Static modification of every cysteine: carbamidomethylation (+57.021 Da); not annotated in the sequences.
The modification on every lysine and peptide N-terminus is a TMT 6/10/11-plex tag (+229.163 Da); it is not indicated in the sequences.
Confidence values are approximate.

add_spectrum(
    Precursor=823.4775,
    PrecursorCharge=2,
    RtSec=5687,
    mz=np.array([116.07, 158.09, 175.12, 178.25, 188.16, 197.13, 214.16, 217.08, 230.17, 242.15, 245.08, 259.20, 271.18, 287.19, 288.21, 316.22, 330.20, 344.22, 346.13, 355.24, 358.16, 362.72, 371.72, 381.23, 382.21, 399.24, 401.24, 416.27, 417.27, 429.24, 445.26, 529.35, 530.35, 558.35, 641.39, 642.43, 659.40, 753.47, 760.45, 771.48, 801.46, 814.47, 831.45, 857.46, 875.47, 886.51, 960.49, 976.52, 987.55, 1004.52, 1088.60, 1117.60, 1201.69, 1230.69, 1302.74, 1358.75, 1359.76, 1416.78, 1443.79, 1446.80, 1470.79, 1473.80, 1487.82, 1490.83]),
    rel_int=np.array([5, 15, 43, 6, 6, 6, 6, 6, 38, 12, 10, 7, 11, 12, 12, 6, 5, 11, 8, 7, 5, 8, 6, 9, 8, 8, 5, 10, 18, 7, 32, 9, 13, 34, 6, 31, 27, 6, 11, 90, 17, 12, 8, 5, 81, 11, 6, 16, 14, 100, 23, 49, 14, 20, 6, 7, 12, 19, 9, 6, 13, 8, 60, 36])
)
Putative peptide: GGTLTTDELLQIR 99%
Formula: C68[13C]4H125N18[15N]O24; Mass error: +9.4 ppm; Share of listed intensity explained: 77%; Cleavages seen: 12 of 12; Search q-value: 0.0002; Source protein: Endonuclease MutS2 (mutS2, B8G0M9); Residues: 83-95; Species: Desulfitobacterium hafniense; Observed mass: 1644.940 Da; Residues whose order the peaks leave open: none
Fragment matches: 158.09 (y1-NH3), 175.12 (y1), 214.16 (internal LQ-CO), 217.08 (internal TD), 230.17 (whole tag), 242.15 (internal LQ), 245.08 (internal DE), 259.20 (a1), 271.18 (y2-NH3), 287.19 (b1), 288.21 (y2), 316.22 (a2), 344.22 (b2), 346.13 (internal TDE), 355.24 (internal LLQ), 358.16 (internal DEL), 399.24 (y3-NH3), 416.27 (y3), 417.27 (a3), 445.26 (b3), 529.35 (y4), 530.35 (a4), 558.35 (b4), 641.39 (b5-H2O), 642.43 (y5), 659.40 (b5), 753.47 (y6-H2O), 760.45 (b6), 771.48 (y6), 814.47 (precursor-H2O^2), 857.46 (b7-H2O), 875.47 (b7), 886.51 (y7), 976.52 (a8), 987.55 (y8), 1004.52 (b8), 1088.60 (y9), 1117.60 (b9), 1201.69 (y10), 1230.69 (b10), 1302.74 (y11), 1358.75 (b11), 1359.76 (y12)

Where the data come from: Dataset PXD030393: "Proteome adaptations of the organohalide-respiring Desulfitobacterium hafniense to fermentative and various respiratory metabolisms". Sample origin: Desulfitobacterium hafniense DCB-2. Recorded for this sample: strain: DCB-2; material: cells; extract: OFF-Gel peptide fraction; fraction: 01. Digest: trypsin. Acquisition details: instrument Orbitrap Fusion Lumos, fragmentation HCD.